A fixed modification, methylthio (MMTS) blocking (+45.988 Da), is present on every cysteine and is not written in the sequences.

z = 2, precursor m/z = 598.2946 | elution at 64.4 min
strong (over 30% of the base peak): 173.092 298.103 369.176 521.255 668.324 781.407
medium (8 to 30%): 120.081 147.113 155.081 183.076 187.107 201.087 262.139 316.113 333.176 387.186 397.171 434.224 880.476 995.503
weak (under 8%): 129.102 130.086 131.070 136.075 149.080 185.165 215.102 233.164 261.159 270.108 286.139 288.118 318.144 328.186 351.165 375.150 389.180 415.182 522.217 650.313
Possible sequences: {"EADVIFSTADK": 0.99}
Modifications: none
Formula: C52H82N12O20
Mass error: -1.8 ppm
Explained intensity: 84%
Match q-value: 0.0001
Protein: Uncharacterized protein (AXG93_2381s1380, A0A176VQ56)
Protein positions: 2259-2269
Protein's organism: Marchantia polymorpha
Residues whose order the peaks leave open: E1-A2
Fragment assignments:
120.081: immonium F
129.102: y1-H2O
130.086: y1-NH3
147.113: y1
173.092: a2
183.076: b2-H2O
187.107: int. DV-CO
201.087: b2
215.102: int. DV
233.164: int. IF-CO
261.159: int. IF
262.139: y2
286.139: int. ADV
288.118: a3
298.103: b3-H2O
316.113: b3
328.186: int. DVI
333.176: y3
375.150: int. STAD
387.186: a4
397.171: b4-H2O
415.182: b4
434.224: y4
521.255: y5
650.313: y6-H2O
668.324: y6
781.407: y7
880.476: y8
995.503: y9

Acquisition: The sample comes from Marchantia polymorpha. Digestion enzyme: trypsin. Note that the data were acquired on Orbitrap Exploris 480 with HCD fragmentation.